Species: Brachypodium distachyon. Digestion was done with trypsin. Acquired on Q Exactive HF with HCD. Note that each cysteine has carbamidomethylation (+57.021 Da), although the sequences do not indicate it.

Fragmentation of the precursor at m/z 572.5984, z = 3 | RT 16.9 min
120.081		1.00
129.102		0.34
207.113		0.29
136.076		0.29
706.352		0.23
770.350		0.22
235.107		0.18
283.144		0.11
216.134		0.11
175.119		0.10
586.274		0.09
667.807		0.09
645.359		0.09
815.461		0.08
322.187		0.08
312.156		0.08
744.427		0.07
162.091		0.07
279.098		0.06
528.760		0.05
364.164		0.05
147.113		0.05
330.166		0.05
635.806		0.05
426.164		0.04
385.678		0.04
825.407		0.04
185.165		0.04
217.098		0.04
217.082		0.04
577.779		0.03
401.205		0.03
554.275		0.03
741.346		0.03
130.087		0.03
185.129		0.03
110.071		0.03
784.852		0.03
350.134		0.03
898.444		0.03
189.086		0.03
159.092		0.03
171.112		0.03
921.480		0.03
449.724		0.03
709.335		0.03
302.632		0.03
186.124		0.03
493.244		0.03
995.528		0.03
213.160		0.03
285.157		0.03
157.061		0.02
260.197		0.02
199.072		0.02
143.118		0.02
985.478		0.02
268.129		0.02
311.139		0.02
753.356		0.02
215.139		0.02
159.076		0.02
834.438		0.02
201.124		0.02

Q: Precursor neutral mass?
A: 1714.773 Da, from (m/z − 1.00728) × 3.

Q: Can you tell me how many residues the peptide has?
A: Residue count: 14.

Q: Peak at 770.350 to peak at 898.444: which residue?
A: Measured gap 128.094 versus residue mass 128.095: a match to lysine (K).

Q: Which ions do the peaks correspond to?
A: 175.119: y1 +R | 770.350: y6 | 385.678: y6 2+ | 898.444: y7 +K | 449.724: y7 2+ | 985.478: y8 +S | 493.244: y8 2+ | 528.760: y9 2+ +A | 586.274: y10 2+ +D | 667.807: y11 2+ +Y | 741.346: y12 2+ +F | 784.852: y13 2+ +S | 235.107: b2 +FS | 706.352: y6-CH4SO | 921.480: y8-CH4SO | 554.275: y10-CH4SO 2+ | 635.806: y11-CH4SO 2+ | 217.098: b2-H2O | 364.164: b3-H2O | 207.113: a2 | 159.076: internal-AS | 189.086: internal-TS | 216.134: internal-SK | 279.098: internal-YD | 283.144: internal-FY-CO | 311.139: internal-FY | 350.134: internal-YDA | 426.164: internal-FYD | 120.081: imm(F) | 136.076: imm(Y)

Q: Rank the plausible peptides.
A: FSFYDASKPM[+15.9949]YTSR, 0.99

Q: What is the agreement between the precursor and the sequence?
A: A theoretical m/z of 572.5960 puts the error at +4.2 ppm.

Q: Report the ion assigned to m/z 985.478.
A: m/z 985.478: y8, the last 8 residues (SKPMYTSR), charge 1+.